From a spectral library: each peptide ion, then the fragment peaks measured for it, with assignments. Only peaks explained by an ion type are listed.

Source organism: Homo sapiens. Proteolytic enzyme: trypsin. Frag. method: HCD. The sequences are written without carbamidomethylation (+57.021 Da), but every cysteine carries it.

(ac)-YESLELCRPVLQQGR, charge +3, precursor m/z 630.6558
136.076	28	immonium Y
158.093	4	y(1)-NH3
169.134	4	PV-CO internal
173.129	11	SL-CO internal
175.119	25	y(1)
178.086	73	a(1)
186.087	4	QG internal
197.128	5	PV internal
201.123	10	SL internal
215.139	11	LE-CO internal
243.134	11	LE internal
307.129	26	a(2)
317.113	4	b(2)-H2O
330.165	5	ESL internal
335.124	16	b(2)
404.145	8	b(3)-H2O
422.156	6	b(3)
477.286	4	y(8)^2+
488.258	4	y(4)
557.302	12	y(9)^2+
601.341	4	y(5)
613.843	18	y(10)^2+
678.364	29	y(11)^2+
734.907	19	y(12)^2+
778.422	100	y(13)^2+
797.463	22	y(7)
833.938	9	y(14)-H2O^2+
842.944	25	y(14)^2+
1096.568	6	y(9)-NH3
Estimated confidence: 99%

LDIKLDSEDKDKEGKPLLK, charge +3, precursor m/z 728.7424
70.066	32	immonium P
84.045	20	immonium E-H2O
84.081	20	immonium K-NH3
86.097	93	immonium L/I
88.039	21	immonium D
129.102	100	y(1)-H2O
130.086	13	y(1)-NH3
147.112	20	y(1)
201.122	15	a(2)
229.117	18	b(2)
242.184	18	y(2)-H2O
260.196	11	y(2)
456.797	9	y(8)^2+
470.341	12	y(4)
578.356	12	y(10)^2+
583.383	6	b(5)
615.006	10	y(16)^3+
636.811	6	b(11)^2+
652.703	37	y(17)^3+
655.451	7	y(6)
691.047	12	y(18)^3+
722.736	18	precursor-H2O^3+
743.907	9	y(13)^2+
784.495	8	y(7)
801.418	16	y(14)^2+
848.956	7	b(15)-H2O^2+
857.961	28	b(15)^2+
922.010	6	y(16)^2+
Estimated confidence: 99%

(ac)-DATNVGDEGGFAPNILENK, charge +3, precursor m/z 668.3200
102.056	9	immonium E
120.081	100	immonium F
129.102	18	y(1)-H2O
130.050	5	a(1)
130.086	6	y(1)-NH3
147.113	7	y(1)
173.056	4	GD internal
186.124	6	NV-CO internal
200.139	4	NI-CO internal
201.087	23	a(2)
211.071	13	b(2)-H2O
212.103	33	PN internal
214.119	4	NV internal
216.098	7	TN internal
228.134	4	NI internal
229.082	21	b(2)
244.129	5	y(2)-NH3
245.076	6	DE internal
261.156	19	y(2)
262.120	4	GGF internal
302.134	5	a(3)
312.119	20	b(3)-H2O
325.187	28	PNI internal
330.129	11	b(3)
372.187	14	y(3)-H2O
390.198	12	y(3)
414.235	20	y(7)^2+
426.162	18	b(4)-H2O
438.271	7	PNIL internal
444.173	15	b(4)
503.283	22	y(4)
525.233	6	b(5)-H2O
526.216	4	b(5)-NH3
543.241	23	b(5)
567.315	9	PNILE internal
616.367	10	y(5)
730.409	10	y(6)
810.440	7	y(7)-NH3
827.463	51	y(7)
898.499	13	y(8)
Estimated confidence: 99%